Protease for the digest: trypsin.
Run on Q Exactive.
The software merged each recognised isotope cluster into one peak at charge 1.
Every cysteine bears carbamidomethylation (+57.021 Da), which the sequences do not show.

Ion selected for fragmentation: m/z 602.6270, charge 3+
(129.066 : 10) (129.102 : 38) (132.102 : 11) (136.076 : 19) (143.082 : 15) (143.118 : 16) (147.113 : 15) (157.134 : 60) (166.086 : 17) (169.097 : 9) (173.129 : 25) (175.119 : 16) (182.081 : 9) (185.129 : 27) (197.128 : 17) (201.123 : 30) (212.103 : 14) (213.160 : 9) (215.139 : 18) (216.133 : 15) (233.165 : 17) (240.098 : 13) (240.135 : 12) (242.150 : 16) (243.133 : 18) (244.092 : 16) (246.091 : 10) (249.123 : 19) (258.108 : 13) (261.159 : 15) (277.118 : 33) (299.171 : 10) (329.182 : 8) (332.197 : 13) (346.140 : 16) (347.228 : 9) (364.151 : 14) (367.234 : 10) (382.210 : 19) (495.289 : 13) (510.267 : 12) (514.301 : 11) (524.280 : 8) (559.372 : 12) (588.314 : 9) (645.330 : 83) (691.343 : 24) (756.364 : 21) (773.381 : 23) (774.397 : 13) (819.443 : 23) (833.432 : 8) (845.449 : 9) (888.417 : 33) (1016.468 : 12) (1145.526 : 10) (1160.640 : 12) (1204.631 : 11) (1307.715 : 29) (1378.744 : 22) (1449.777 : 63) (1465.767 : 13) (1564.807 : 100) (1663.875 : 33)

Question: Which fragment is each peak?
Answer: 132.102 -> y1, 157.134 -> a2, 185.129 -> b2, 332.197 -> b3, 346.140 -> int. FES-18, 364.151 -> int. FES, 588.314 -> y5, 645.330 -> y6, 756.364 -> y7-17, 773.381 -> y7, 888.417 -> y8, 1016.468 -> y9, 1145.526 -> y10

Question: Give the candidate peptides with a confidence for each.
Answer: ALFESIEQDQGERGNL (near certain)

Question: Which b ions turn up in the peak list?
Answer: b2 and b3.

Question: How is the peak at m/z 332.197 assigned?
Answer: m/z 332.197 corresponds to b3, i.e. the first 3 residues (ALF), charge 1+.